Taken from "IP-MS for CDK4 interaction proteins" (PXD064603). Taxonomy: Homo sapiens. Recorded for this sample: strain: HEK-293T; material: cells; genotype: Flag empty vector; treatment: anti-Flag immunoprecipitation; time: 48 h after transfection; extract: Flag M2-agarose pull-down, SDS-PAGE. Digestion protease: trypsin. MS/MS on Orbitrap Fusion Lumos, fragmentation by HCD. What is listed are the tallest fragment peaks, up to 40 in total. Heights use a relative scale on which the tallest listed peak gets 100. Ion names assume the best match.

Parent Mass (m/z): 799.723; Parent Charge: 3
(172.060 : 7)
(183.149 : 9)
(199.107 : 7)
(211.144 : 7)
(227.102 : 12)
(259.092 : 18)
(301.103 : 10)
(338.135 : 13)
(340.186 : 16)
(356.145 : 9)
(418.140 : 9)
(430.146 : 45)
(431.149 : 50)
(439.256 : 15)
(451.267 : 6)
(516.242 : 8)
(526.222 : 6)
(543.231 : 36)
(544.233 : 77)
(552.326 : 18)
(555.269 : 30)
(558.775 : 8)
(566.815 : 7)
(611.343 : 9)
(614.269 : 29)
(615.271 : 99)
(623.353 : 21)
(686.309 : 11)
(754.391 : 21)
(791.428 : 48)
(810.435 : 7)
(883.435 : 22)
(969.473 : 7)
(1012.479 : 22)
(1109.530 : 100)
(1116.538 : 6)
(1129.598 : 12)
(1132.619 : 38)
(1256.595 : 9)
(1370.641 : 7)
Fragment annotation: 338.135 [internal PEE-18] | 340.186 [internal PIE] | 356.145 [internal PEE] | 418.140 [internal C(+71.04)EN] | 439.256 [internal PIEV] | 451.267 [y_3] | 555.269 [y_9^2+] | 611.343 [b_6] | 623.353 [y_5] | 754.391 [y_6] | 883.435 [y_7] | 1012.479 [y_8] | 1109.530 [y_9] | 1256.595 [y_10] | 1370.641 [y_11]
Best candidate: ATPIEVLC(+71.04)ENFPEEMATYLR (confidence 35%) or other (confidence 65%)